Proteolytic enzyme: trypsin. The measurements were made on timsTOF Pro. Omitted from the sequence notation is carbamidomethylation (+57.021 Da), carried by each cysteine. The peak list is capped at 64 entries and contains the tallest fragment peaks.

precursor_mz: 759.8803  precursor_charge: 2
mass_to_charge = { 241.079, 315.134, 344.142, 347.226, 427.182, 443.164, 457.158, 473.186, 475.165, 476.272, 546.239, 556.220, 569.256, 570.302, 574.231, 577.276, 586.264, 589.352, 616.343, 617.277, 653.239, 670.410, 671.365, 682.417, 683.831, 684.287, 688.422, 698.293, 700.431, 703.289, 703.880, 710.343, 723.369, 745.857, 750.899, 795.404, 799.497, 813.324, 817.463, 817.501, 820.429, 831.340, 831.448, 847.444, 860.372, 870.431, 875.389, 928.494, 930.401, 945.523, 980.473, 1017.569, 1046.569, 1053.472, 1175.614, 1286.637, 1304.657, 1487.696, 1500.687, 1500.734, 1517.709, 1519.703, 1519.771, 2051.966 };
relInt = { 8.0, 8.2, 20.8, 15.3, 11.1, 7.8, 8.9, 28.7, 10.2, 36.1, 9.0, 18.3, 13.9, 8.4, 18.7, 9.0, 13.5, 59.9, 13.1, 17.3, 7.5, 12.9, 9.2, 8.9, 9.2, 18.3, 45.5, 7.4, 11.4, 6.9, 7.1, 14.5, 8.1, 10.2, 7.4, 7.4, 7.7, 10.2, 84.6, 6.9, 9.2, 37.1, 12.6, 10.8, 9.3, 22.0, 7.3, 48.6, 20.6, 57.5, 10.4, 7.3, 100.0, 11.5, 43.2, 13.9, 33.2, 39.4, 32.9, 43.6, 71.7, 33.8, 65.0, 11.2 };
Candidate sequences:
1) VDEETQEVLESLK (confidence 99%)
Molecular formula: C64H107N15O27 | Calculated monoisotopic mass: 1517.7461 Da | Mass error: -0.0 ppm | Cleavages seen: 10 of 12 | Residues the ladder does not order: S11-K13
Fragment matches:
347.226 y3
476.272 y4
589.352 y5
688.422 y6
817.463 y7
945.523 y8
1046.569 y9
1175.614 y10
1304.657 y11
710.343 y12^2
344.142 b3
473.186 b4
574.231 b5
831.340 b7
930.401 b8
670.410 y6-18
928.494 y8-17
1286.637 y11-18
556.220 b5-18
684.287 b6-18
813.324 b7-18
546.239 a5
475.165 internal DEET